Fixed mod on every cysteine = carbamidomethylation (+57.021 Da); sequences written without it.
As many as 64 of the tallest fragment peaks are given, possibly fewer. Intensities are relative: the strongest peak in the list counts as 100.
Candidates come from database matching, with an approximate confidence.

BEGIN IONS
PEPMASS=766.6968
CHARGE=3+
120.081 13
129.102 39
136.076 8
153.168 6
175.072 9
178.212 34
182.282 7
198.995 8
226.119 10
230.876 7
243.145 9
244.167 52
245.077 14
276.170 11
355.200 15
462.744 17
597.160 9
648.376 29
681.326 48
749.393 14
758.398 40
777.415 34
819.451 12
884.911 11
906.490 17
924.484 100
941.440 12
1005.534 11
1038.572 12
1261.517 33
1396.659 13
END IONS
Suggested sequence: SSNKIDEQDDEIFEFKEPK - 0.99
PTMs: none | Elemental formula: C100H152N24O38 | Monoisotopic mass: 2297.0699 Da | Cleavages seen: 9 of 18 | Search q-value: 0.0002 | Protein's organism: Trichoplusia ni | Measured neutral mass: 2297.069 Da
Peak annotations:
244.167: y2 +PK
648.376: y5 +FKE
777.415: y6 +E
924.484: y7 +F
462.744: y7 2+
1396.659: y11
884.911: y14 2+ +DEQ
941.440: y15 2+ +I
175.072: b2 +SS
1261.517: b11
129.102: y1-H2O
355.200: y3-H2O
243.145: internal-NK
245.077: internal-DE
276.170: internal-FK
120.081: F immonium

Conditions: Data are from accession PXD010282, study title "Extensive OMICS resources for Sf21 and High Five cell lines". The study covers Spodoptera frugiperda and Trichoplusia ni. Experimental condition: strain: High Five; material: cells; extract: tryptic peptides, high pH reversed-phase prefractionated; method: MaxQuant Andromeda peak list, HCD FTMS. Cleaved with trypsin. Multiply charged fragments may be listed at their singly charged m/z, since the data were charge-deconvoluted.